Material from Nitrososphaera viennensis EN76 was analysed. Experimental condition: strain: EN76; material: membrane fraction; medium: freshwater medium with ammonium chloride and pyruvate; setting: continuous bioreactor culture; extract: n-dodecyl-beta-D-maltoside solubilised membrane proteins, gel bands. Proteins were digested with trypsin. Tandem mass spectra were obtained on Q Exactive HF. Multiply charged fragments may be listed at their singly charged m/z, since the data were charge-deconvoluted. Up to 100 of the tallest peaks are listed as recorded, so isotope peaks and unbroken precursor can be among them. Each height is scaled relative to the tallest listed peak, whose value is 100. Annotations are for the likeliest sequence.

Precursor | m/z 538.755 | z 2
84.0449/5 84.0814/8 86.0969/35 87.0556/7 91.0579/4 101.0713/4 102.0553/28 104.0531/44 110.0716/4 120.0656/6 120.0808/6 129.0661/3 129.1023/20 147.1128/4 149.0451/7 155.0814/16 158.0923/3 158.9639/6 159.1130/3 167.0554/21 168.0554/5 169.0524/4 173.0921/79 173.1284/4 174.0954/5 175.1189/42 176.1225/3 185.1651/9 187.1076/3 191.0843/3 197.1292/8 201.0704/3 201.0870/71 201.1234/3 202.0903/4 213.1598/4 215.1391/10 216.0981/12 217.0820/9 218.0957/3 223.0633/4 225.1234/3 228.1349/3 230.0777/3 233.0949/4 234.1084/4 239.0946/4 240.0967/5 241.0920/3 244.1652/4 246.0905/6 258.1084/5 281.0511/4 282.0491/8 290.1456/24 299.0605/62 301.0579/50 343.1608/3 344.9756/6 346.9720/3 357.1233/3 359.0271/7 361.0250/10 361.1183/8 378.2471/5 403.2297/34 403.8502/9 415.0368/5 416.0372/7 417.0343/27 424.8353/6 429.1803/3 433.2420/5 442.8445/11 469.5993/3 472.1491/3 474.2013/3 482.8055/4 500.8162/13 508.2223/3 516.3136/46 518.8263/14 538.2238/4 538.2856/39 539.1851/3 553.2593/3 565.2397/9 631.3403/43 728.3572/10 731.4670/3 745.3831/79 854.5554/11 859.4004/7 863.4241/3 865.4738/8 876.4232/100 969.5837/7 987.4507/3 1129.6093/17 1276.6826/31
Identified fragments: 175.12 [y1 +R]; 290.15 [y2 +D]; 403.23 [y3 +I]; 516.31 [y4 +L]; 631.34 [y5 +D]; 745.38 [y6 +N]; 876.42 [y7 +M]; 201.09 [b2 +AE]; 158.09 [y1-NH3]; 728.36 [y6-NH3]; 859.40 [y7-NH3]; 987.45 [y8-H2O]; 173.09 [a2]; 218.10 [internal MN-CO]; 230.08 [internal ND]; 246.09 [internal MN]; 343.16 [internal NDL]; 361.12 [internal MND]; 474.20 [internal MNDL]; 84.04 [imm(E-H2O)]; 86.10 [imm(L/I)]; 87.06 [imm(N)]; 102.06 [imm(E)]; 104.05 [imm(M)]; 174.10 [a2 13C]; 176.12 [y1 13C]; 202.09 [b2 13C]
Candidates:
* AEMNDLIDR: high
Modified residues: none | Cleavages seen: 7 of 8 | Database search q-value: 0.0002 | Protein match: Uncharacterized protein (NVIE_017410, A0A060HKK3) | Position in protein: 157-165 | Observed mass: 1075.495 Da